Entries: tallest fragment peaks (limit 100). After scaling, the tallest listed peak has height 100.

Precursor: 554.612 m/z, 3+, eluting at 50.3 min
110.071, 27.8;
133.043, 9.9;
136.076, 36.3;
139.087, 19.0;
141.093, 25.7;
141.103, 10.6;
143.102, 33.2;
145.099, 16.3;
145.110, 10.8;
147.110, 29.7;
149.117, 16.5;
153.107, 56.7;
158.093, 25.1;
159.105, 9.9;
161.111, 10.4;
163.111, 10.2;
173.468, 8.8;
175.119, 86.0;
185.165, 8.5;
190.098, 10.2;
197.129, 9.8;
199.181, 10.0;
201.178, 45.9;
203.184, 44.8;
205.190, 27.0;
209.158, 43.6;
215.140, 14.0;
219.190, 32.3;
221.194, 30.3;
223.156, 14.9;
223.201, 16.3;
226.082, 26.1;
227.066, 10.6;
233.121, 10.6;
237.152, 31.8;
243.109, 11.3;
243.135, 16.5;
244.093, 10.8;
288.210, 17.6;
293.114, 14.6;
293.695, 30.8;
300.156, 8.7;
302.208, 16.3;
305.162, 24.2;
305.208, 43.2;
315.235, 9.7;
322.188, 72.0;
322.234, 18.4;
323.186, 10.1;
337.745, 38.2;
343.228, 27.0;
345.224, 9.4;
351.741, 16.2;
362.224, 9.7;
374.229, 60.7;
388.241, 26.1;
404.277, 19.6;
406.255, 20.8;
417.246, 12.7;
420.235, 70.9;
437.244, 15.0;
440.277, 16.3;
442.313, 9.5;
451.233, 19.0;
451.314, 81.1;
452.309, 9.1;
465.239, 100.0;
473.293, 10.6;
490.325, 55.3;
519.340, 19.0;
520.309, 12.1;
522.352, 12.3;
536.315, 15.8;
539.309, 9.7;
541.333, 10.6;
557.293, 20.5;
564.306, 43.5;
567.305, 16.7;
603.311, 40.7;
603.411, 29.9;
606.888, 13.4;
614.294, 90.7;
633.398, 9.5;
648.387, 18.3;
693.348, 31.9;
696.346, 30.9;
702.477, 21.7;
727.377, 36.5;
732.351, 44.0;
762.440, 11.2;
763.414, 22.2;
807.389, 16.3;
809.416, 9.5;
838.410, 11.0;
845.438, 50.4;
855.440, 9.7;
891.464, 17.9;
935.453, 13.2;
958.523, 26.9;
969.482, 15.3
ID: [+304.2054]-C[+57.0215]VENQIYEFR (high)
Modified residues: an iTRAQ 8-plex tag on the N-terminus and carbamidomethylation on C1 | Formula: C66[13C]7H112N19[15N]O22S | Calculated monoisotopic mass: 1660.8186 Da | Intensity explained: 27% | Bonds covered: 9 of 9 | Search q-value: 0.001 | Precursor neutral mass: 1660.814 Da | Order not fixed by the main ion series: none
Fragment assignments: 465.239 = b1, 614.294 = y4, 175.119 = y1, 322.188 = y2, 564.306 = b2, 727.377 = y5, 136.076 = immonium Y, 693.348 = b3, 158.093 = y1-NH3, 305.162 = y2-NH3, 451.233 = y3, 807.389 = b4, 536.315 = a2, 969.482 = y7, 437.244 = a1, 935.453 = b5, 838.410 = y6-NH3, 133.043 = immonium C(cam), 855.440 = y6

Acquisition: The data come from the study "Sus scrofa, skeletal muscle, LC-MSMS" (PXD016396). In terms of species, the sample is from Sus scrofa domesticus. Recorded for this sample: run type: fraction series; strain: Duroc x Landrace x Large White crossbred; material: longissimus dorsi skeletal muscle; multiplexed diets: control (1.31% lysine), lysine deficiency (0.83% lysine), lysine rescue, pooled reference; fraction: 12. Proteolytic enzyme: trypsin. Mass spectrometer Orbitrap Fusion, fragmentation HCD.